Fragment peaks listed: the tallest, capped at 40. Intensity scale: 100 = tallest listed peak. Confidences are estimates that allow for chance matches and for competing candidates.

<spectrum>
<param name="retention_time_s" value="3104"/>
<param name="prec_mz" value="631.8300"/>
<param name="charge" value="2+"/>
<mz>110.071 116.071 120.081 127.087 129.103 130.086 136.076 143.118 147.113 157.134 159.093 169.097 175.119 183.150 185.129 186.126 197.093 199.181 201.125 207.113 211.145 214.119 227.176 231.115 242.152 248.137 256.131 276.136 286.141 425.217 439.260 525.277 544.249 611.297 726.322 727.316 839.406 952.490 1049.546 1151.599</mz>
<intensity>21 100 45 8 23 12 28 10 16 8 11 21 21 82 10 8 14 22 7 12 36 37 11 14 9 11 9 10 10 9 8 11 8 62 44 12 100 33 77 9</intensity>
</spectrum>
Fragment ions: 175.119 [y1 +R], 425.217 [y3 +SY], 611.297 [y4 +W], 726.322 [y5 +D], 839.406 [y6 +L], 952.490 [y7 +I], 1049.546 [y8 +P], 525.277 [y8(2+)], 214.119 [b2 +VN], 197.093 [b2-NH3], 186.126 [a2], 183.150 [int(PI-CO)], 199.181 [int(IL-CO)], 211.145 [int(PI)], 227.176 [int(IL)], 136.076 [Y immonium], 159.093 [W immonium]
Best candidate: VNPILDWSYR (confident, 99%)
Elemental formula: C59H87N15O16 | Precursor error: -0.1 ppm | Matched intensity: 61% | Bonds covered: 7 of 9 | Precursor neutral mass: 1261.645 Da | Residues the ladder does not order: V1-N2, S8-Y9

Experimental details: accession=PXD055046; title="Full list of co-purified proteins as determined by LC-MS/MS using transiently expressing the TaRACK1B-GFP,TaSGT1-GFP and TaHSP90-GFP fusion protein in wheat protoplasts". The sample comes from Triticum aestivum. Experimental condition: material: protoplasts; genotype: transient expression of TaSGT1-GFP; treatment: bait TaSGT1-GFP; time: 16 h after transfection; extract: immunoprecipitation eluate. Proteolysis was carried out with trypsin. The fragments were produced by HCD.